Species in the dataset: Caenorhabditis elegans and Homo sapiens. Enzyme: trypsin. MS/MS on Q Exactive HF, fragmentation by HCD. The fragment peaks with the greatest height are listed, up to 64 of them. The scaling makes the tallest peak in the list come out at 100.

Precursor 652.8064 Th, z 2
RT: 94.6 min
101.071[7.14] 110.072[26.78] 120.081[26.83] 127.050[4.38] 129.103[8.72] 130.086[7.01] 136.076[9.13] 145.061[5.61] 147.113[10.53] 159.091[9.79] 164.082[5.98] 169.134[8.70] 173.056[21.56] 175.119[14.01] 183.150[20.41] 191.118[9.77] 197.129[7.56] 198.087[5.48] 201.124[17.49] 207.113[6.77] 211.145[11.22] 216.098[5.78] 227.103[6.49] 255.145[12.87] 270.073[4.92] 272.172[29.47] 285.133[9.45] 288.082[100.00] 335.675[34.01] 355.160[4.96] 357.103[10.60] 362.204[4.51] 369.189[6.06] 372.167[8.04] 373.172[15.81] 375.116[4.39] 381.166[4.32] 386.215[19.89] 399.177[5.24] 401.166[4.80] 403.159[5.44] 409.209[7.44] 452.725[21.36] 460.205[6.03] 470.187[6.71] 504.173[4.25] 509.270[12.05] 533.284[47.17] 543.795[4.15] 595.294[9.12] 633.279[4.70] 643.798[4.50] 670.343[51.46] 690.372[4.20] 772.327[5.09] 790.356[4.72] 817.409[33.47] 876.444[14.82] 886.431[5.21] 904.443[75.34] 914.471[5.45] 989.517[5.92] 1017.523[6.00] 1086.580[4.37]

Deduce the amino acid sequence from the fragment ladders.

Neutral precursor mass: 1303.598 Da, from m/z 652.8064 at charge 2+.

The y ladder begins at 19.018 (water plus a proton) and is read from the C-terminus:
y1 175.119: +156.101 = R
y2 272.172: +97.053 = P
y3 386.215: +114.043 = N
y4 533.284: +147.069 = F
y5 670.343: +137.059 = H
y6 817.409: +147.066 = F
y7 904.443: +87.034 = S
y8 1017.523: +113.080 = L/I
What remains between the final y ion and the whole peptide (MH+)? 287.08 = a gap, left open

b ladder from the N-terminus, baseline proton = 1.007:
b2 173.056: +172.049 = a gap (could be D + G, in either order)
b3 288.082: +115.026 = D
b4 401.166: +113.084 = L/I
b 772.327: +371.161 = a gap, left open

Putting the steps together: <172.049>DLSFHFNPR. This is not a full sequence. L is written for L/I.

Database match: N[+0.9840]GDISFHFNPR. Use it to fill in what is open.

172.049: N[+0.9840]G, 172.048 by calculation
Peptide mass: 1303.595 Da (calculated).

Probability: 99%
Fragment annotation: 175.119 = y1, 272.172 = y2, 386.215 = y3, 533.284 = y4, 670.343 = y5, 335.675 = y5^2, 817.409 = y6, 409.209 = y6^2, 904.443 = y7, 452.725 = y7^2, 1017.523 = y8, 509.270 = y8^2, 595.294 = y10^2, 173.056 = b2, 288.082 = b3, 401.166 = b4, 772.327 = b7, 460.205 = b8^2, 255.145 = y2-NH3, 369.189 = y3-NH3, 886.431 = y7-H2O, 270.073 = b3-H2O, 470.187 = b5-H2O, 145.061 = a2, 373.172 = a4, 643.798 = p-H2O^2, 201.124 = int(IS), 285.133 = int(FH), 372.167 = int(SFH), 399.177 = int(HFN), 110.072 = imm(H), 120.081 = imm(F)